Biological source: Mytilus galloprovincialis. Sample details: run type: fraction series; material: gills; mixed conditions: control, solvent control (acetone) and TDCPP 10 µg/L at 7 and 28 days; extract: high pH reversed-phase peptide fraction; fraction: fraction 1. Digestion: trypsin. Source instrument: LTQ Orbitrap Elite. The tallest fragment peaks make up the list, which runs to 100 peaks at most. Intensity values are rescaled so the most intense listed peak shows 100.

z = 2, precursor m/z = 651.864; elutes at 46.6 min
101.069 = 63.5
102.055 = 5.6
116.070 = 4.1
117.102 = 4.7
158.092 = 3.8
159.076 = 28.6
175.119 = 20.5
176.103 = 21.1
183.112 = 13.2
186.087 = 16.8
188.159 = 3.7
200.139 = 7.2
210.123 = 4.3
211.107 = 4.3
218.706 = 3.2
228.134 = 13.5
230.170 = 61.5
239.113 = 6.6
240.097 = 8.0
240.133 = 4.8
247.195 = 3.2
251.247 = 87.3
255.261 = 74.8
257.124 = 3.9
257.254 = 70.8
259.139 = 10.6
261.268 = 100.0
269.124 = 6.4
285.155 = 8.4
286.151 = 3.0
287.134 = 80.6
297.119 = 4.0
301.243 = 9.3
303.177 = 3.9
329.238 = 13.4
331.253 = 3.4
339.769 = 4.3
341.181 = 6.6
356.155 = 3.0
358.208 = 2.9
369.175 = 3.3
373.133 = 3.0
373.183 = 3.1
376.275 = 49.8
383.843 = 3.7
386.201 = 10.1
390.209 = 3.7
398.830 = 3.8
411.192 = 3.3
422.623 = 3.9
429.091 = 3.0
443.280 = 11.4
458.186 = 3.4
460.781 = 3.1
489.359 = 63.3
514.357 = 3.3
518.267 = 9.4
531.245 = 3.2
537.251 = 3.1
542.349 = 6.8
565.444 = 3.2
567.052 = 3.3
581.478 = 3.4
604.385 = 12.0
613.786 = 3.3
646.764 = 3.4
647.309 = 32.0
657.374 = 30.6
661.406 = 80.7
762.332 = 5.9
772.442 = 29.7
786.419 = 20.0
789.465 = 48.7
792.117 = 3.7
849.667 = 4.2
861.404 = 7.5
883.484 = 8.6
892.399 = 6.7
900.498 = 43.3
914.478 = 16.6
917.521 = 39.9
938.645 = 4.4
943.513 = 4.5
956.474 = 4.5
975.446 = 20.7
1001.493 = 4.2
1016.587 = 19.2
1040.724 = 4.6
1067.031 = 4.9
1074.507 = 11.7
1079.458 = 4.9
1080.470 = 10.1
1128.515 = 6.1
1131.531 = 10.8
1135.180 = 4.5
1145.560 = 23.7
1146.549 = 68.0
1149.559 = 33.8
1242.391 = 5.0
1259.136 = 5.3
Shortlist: {"TGQVQQGDLK(tmt)": 0.99}
Mods: a TMT 6/10/11-plex tag on K10
Calculated monoisotopic mass: 1301.7142 Da
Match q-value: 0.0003
From protein: Actin-modulator (MGAL_10B052904, A0A8B6HHG6)
Species: Mytilus galloprovincialis
Order not fixed by the main ion series: T1-G2
Assigned peaks:
ion	m/z
Imm-Q	101.069
b2	159.076
tag ion	230.170
a3	259.139
b3-H2O	269.124
internal-GQV	285.155
b3	287.134
a4	358.208
b4-NH3	369.175
y1	376.275
b4	386.201
y2	489.359
y3	604.385
y4	661.406
y5-NH3	772.442
y5	789.465
y6-NH3	900.498
y6	917.521
y7	1016.587